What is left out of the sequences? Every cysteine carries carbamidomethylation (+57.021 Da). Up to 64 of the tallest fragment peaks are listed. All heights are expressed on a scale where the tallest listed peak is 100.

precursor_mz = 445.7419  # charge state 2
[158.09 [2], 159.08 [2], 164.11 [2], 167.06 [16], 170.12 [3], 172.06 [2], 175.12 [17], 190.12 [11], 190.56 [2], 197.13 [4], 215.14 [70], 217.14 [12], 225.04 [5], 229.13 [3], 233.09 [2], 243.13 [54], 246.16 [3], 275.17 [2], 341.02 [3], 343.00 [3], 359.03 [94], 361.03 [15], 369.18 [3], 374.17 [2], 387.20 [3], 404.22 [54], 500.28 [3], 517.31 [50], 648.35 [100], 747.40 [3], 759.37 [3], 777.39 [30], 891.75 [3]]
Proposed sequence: IEMLGTAR
Conf.: 0.50
Other possibilities: LEMLGTAR, probability 0.50
Leucine and isoleucine cannot be told apart here.
Observed mass: 889.469 Da
Annotated peaks under the best match: 158.09 -> y1-NH3 | 159.08 -> int. GT | 175.12 -> y1 | 215.14 -> a2 | 229.13 -> y2-NH3 | 243.13 -> b2 | 246.16 -> y2 | 374.17 -> b3 | 387.20 -> y4-NH3 | 404.22 -> y4 | 500.28 -> y5-NH3 | 517.31 -> y5 | 648.35 -> y6 | 759.37 -> y7-H2O | 777.39 -> y7

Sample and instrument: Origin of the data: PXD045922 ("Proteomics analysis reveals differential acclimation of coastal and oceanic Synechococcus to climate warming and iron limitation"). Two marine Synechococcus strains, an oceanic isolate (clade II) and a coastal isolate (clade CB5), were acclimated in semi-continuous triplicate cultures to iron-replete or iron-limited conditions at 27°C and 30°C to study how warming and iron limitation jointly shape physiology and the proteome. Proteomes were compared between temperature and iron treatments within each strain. Recorded for this sample: organism: Synechococcus sp; material: cells; medium: Aquil synthetic seawater. Cleaved with trypsin. Run on Q Exactive.